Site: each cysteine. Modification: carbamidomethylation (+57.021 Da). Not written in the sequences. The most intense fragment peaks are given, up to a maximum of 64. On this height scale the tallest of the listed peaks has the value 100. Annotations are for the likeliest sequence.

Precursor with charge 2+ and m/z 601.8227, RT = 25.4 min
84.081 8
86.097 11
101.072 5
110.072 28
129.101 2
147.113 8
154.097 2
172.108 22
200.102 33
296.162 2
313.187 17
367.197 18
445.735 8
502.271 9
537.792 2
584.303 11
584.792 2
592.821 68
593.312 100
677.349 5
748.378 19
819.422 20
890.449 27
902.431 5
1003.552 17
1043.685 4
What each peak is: prec-NH3 2+ 593.312, prec-H2O 2+ 592.821, b2 200.102, H immonium 110.072, y8 890.449, a2 172.108, y7 819.422, y6 748.378, b4-NH3 367.197, y9 1003.552, b3 313.187, L/I immonium 86.097, y9 2+ 502.271, y8 2+ 445.735, y1 147.113, K-NH3 immonium 84.081, y5 677.349, b9-NH3 902.431, a1 101.072, b3-NH3 296.162, y1-H2O 129.101, y10 2+ 537.792
First choice: QALAAAHQQHK
Confidence: 0.99
Modifications: none
Precursor error: -0.6 ppm
Bonds covered: 7 of 10
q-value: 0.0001
From protein: Cointegrate resolution protein T Tn4652 (tnpT-II, Q88HW4)
Protein positions: 110-120
Organism: Pseudomonas putida
Observed mass: 1201.631 Da
Order not fixed by the main ion series: H7-H10

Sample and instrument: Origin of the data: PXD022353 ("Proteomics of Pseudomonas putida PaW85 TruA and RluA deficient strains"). The analysed material came from Pseudomonas putida KT2440. The sample: strain: PaW85 (KT2440 isogenic); material: whole cells; genotype: truA deletion; medium: M9 glucose + casamino acids; time: mid-log phase. Peptides were generated by digestion with trypsin. Run on LTQ Orbitrap XL.